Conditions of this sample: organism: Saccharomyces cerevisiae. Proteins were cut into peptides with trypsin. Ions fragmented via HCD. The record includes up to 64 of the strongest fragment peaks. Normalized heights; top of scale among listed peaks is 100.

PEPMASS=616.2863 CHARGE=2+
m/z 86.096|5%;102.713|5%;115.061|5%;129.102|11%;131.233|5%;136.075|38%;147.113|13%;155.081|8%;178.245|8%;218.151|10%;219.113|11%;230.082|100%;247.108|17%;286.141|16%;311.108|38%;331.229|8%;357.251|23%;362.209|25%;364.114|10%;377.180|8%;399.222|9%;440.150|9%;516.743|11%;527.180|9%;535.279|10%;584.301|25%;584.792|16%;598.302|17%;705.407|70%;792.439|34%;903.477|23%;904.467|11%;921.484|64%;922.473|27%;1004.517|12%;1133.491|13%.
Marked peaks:
| m/z | ion |
|---|---|
| 147.113 | y1 |
| 362.209 | y3 |
| 705.407 | y6 |
| 792.439 | y7 |
| 921.484 | y8 |
| 311.108 | b2 |
| 440.150 | b3 |
| 527.180 | b4 |
| 129.102 | y1-H2O |
| 903.477 | y8-H2O |
| 904.467 | y8-NH3 |
| 1004.517 | y9-CH4SO |
| 136.075 | imm. Y |
Rank 1: YM(ox)ESPFVNTK - high
Modifications: oxidation on M2
Chemical formula: C55H82N12O18S
Monoisotopic mass: 1230.5591 Da
Cleavages seen: 5 of 9
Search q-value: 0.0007
Residues the ladder does not order: Y1-M2, P5-V7, N8-T9